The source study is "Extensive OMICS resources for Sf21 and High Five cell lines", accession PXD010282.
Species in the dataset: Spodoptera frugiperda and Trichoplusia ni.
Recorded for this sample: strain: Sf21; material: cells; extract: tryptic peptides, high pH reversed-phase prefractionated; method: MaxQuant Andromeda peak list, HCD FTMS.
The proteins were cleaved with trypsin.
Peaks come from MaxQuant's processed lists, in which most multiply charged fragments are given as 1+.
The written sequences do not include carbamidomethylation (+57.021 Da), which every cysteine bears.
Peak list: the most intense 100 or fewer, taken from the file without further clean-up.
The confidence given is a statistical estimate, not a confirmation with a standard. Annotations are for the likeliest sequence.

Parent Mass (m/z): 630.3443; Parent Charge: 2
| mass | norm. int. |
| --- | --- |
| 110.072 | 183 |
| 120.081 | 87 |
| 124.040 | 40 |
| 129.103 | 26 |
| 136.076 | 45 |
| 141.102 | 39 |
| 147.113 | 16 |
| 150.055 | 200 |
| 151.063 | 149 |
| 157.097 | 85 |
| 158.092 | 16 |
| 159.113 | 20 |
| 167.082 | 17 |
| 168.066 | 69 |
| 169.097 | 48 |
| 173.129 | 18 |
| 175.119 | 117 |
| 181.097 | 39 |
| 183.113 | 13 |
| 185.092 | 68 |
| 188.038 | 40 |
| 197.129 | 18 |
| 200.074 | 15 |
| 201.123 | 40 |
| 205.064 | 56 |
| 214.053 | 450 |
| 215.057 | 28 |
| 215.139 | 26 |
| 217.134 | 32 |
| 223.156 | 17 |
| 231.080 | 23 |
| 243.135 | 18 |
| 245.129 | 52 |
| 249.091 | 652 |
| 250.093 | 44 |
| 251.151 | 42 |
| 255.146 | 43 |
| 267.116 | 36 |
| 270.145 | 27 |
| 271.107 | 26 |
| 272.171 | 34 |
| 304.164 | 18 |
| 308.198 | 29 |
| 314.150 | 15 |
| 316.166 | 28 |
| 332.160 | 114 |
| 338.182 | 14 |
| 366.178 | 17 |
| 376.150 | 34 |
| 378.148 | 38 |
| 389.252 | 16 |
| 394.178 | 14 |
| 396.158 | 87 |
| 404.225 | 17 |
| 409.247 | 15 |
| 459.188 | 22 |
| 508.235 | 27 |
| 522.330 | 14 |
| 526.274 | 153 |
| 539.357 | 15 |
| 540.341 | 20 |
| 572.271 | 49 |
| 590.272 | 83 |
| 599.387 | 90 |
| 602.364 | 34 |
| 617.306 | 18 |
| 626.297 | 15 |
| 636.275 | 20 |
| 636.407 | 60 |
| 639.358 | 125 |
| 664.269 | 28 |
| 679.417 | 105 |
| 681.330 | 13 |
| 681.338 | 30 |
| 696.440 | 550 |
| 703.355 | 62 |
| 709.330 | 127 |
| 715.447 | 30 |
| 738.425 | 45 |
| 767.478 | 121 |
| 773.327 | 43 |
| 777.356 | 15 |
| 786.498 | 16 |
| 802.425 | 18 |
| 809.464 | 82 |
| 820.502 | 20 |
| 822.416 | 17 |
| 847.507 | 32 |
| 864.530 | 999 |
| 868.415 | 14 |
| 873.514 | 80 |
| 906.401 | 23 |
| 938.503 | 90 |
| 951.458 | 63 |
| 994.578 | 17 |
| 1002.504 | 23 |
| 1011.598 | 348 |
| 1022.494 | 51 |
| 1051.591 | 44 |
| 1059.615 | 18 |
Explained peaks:
175.119 → y1 +R
389.252 → y3 +TL
599.387 → y5 +PL
696.440 → y6 +P
767.478 → y7 +A
864.530 → y8 +P
1011.598 → y9 +F
249.091 → b2 +TM[Oxidation]
396.158 → b3 +F
158.092 → y1-NH3
679.417 → y6-NH3
847.507 → y8-NH3
994.578 → y9-NH3
185.092 → b2-CH4SO
231.080 → b2-H2O
332.160 → b3-CH4SO
378.148 → b3-H2O
141.102 → internal-PA-CO
169.097 → internal-PA
197.129 → internal-LT-H2O
215.139 → internal-LT
217.134 → internal-FP-CO
245.129 → internal-FP
308.198 → internal-PPL
316.166 → internal-FPA
409.247 → internal-PPLT
522.330 → internal-PPLTL
120.081 → imm. F
250.093 → b2 isotope
Potential peptides:
- TM[Oxidation]FPAPPLTLR	0.99
Modifications: oxidation on M2; Elemental formula: C58H94N14O15S; Calculated monoisotopic mass: 1258.6744 Da; Mass error: -0.3 ppm; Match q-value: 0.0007; Order taken from the database: T1-M2, P7-L8, T9-L10